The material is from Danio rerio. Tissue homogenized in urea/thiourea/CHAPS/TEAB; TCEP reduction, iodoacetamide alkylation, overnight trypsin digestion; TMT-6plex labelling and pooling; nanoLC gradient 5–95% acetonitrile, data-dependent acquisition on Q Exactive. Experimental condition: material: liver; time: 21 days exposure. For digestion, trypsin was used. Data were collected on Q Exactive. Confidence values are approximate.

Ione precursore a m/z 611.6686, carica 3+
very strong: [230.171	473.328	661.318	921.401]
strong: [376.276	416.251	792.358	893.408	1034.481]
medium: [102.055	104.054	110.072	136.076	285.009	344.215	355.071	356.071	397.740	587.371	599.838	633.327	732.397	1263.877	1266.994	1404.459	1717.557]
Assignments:
- y1, 376.276
- y2, 473.328
- y3, 587.371
- b1, 344.215
- b4, 661.318
- b5, 792.358
- b6, 921.401
- b7, 1034.481
- a4, 633.327
- a6, 893.408
- imm(E), 102.055
- imm(M), 104.054
- cleaved tag, 230.171
Shortlist:
1) [TMT6plex]-NAMDMEIIVNPK[TMT6plex] | very strong, 99%
Modifications: a TMT 6/10/11-plex tag on the N-terminus and a TMT 6/10/11-plex tag on K12; Elemental formula: C74[13C]8H139N17[15N]2O23S2; Precursor error: -5.6 ppm; Neutral mass: 1831.984 Da; Residues the ladder does not order: A2-D4, I8-V9